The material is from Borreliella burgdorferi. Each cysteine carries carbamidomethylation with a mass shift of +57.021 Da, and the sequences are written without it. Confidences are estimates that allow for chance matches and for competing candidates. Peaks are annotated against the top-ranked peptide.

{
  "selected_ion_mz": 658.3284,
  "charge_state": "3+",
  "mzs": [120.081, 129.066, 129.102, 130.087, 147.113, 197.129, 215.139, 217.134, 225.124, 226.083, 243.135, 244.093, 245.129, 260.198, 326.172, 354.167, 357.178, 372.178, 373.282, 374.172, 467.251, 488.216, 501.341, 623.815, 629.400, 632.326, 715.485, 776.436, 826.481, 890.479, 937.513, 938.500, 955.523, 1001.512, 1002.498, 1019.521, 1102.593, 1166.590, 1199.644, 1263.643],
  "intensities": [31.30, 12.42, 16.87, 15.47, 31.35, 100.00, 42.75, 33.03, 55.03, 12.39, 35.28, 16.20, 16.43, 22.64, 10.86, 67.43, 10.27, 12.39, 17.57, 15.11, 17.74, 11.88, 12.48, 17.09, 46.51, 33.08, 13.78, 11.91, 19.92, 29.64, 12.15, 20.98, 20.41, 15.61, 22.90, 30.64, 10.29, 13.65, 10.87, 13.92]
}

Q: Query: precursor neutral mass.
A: 1971.963 Da, where the mass equals 3 times (m/z − 1.00728).

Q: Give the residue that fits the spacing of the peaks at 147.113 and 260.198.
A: The spacing of 113.085 matches leucine or isoleucine (L/I), whose residue mass is 113.084.

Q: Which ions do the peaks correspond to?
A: 147.113 [y1+ +K] | 260.198 [y2+ +L] | 373.282 [y3+ +L] | 501.341 [y4+ +Q] | 629.400 [y6+ +GA] | 776.436 [y7+ +M(+15.99)] | 890.479 [y8+ +N] | 1019.521 [y9+ +E] | 1166.590 [y10+ +F] | 1263.643 [y11+ +P] | 632.326 [y11++] | 225.124 [b2+ +(-18.01)-EI] | 354.167 [b3+ +E] | 467.251 [b4+ +L] | 129.102 [y1-H2O+] | 130.087 [y1-NH3+] | 826.481 [y8-CH4SO+] | 955.523 [y9-CH4SO+] | 1001.512 [y9-H2O+] | 1002.498 [y9-NH3+] | 1102.593 [y10-CH4SO+] | 1199.644 [y11-CH4SO+] | 623.815 [y11-NH3++] | 197.129 [a2+] | 326.172 [a3+] | 129.066 [int. GA] | 215.139 [int. IE-CO] | 217.134 [int. PF-CO] | 226.083 [int. EN-H2O] | 243.135 [int. IE] | 244.093 [int. EN] | 245.129 [int. PF] | 357.178 [int. LEN] | 372.178 [int. ELE] | 374.172 [int. PFE] | 488.216 [int. ENPF] | 120.081 [imm F]

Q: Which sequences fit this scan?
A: (-18.01)-EIELENPFENM(+15.99)GAQLLK
Match probability: 99%

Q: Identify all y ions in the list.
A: y1, y2, y3, y4, y6, y7, y8, y9, y10 and y11.

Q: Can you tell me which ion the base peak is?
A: Peak m/z 197.129 -> a2+: the first 2 residues (EI), charge 1+, minus CO.

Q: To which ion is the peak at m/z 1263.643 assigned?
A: Peak at m/z 1263.643, assigned y11+: the last 11 residues (PFENMGAQLLK), charge 1+.

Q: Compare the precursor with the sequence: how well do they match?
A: That is an error of +1.1 ppm, since the calculated m/z is 658.3277.